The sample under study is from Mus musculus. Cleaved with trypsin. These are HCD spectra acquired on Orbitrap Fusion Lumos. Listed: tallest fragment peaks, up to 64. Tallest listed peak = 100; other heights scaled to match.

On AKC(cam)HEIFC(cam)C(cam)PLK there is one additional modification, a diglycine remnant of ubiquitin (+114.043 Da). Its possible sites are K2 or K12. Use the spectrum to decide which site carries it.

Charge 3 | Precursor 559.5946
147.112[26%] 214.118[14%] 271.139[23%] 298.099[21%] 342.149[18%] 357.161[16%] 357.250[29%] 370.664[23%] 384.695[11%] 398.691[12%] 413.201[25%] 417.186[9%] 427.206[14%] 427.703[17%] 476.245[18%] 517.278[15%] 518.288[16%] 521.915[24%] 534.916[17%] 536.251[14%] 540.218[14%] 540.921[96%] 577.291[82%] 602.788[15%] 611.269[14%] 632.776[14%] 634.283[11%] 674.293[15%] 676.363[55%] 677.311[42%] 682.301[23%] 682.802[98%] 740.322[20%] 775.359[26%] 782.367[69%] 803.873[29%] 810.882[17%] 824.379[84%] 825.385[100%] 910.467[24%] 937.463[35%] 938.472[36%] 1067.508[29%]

Compatible with y5 at 677.311, y6 at 824.379 and y7 at 937.463: K2. Not compatible: K12. With the modification at K2, the peptide reads AK(gg)C(cam)HEIFC(cam)C(cam)PLK.

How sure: almost certain
Peak identities: 824.379 y6; 677.311 y5; 938.472 y7 isotope; 937.463 y7; 357.250 y3; 147.112 y1; 682.301 y10++; 370.664 b5++; 740.322 b5; 517.278 y4; 427.206 b6++; 611.269 b4